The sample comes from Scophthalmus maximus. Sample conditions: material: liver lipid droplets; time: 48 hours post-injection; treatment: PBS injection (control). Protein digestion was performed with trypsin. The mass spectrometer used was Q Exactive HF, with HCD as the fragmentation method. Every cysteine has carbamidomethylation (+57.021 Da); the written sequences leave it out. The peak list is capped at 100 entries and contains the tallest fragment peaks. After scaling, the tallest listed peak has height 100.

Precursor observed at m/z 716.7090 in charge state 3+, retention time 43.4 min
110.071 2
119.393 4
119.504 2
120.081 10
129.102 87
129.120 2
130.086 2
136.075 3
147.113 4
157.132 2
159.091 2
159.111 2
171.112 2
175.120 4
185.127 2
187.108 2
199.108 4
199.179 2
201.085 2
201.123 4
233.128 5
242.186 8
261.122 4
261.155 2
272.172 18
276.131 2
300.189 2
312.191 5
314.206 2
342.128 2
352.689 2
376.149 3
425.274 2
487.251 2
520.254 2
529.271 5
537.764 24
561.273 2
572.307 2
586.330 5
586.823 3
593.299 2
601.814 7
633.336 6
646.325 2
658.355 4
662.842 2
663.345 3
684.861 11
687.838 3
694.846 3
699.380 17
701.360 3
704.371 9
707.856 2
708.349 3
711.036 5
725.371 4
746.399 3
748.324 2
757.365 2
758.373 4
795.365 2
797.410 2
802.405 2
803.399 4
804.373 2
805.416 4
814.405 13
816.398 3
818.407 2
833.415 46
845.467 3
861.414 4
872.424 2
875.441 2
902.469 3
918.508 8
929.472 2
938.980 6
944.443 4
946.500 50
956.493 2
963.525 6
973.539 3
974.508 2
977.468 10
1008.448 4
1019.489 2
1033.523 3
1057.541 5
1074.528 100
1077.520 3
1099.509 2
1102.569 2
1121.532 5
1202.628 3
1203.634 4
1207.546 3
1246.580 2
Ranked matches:
  RDFTLAELKPYDGLQEPR 0.99
Modifications: none
Precursor error: +1.9 ppm
Matched intensity: 60%
Bonds covered: 12 of 17
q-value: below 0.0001
Protein's organism: Scophthalmus maximus
Neutral mass: 2147.105 Da
Fragment ions: 120.081 imm F, 136.075 imm Y, 157.132 internal LA-CO, 171.112 internal GL, 175.120 y1, 185.127 internal LA, 201.085 internal AE, 233.128 internal PY-CO, 242.186 internal LK, 261.122 internal PY, 272.172 y2, 352.689 b6^2+, 376.149 internal PYD, 520.254 b4, 529.271 y4, 537.764 y9^2+, 586.330 b10^2+, 593.299 y10-NH3^2+, 601.814 y10^2+, 633.336 b5, 658.355 y11^2+, 699.380 y6, 704.371 b6, 711.036 p-NH3^3+, 725.371 b12^2+, 805.416 a7, 814.405 y7, 816.398 b7-NH3, 833.415 b7, 918.508 a8, 929.472 b8-NH3, 938.980 b16^2+, 946.500 b8, 977.468 y8, 1074.528 y9, 1202.628 y10, 1203.634 y10 M+1